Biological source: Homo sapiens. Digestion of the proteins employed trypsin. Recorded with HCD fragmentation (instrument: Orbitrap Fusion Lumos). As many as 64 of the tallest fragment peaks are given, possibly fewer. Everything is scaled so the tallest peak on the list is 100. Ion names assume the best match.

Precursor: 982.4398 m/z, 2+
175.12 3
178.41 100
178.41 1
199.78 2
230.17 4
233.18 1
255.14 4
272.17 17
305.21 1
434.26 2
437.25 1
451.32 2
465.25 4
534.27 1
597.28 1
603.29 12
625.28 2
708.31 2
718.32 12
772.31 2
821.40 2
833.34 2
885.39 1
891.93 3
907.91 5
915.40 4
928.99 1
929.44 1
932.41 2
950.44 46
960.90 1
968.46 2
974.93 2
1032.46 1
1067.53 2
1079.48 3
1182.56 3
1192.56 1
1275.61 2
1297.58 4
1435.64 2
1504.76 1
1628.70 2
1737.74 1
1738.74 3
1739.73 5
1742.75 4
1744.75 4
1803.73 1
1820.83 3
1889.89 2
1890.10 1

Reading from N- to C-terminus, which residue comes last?
R = arginine.

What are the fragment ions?
175.12 → y1 +R
272.17 → y2 +P
603.29 → y5 +MAE
718.32 → y6 +D
833.34 → y7 +D
932.41 → y8 +V
1079.48 → y9 +F
1192.56 → y10 +L
465.25 → b1 +[TMTpro]-C[Carbamidomethyl]
625.28 → b2 +C[Carbamidomethyl]
772.31 → b3 +M[Oxidation]
885.39 → b4 +L
1032.46 → b5 +F
255.14 → y2-NH3
1275.61 → y11-CH4SO
1435.64 → y12-CH4SO
708.31 → b3-CH4SO
821.40 → b4-CH4SO
968.46 → b5-CH4SO
1067.53 → b6-CH4SO
1182.56 → b7-CH4SO
1297.58 → b8-CH4SO
1628.70 → b11-CH4SO
437.25 → a1
597.28 → a2
950.44 → precursor-CH4SO²⁺
305.21 → intact tag

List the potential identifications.
[TMTpro]-C[Carbamidomethyl]C[Carbamidomethyl]M[Oxidation]LFVDDMAEPR
Chance of being right: 0.99
Lower-ranked matches: none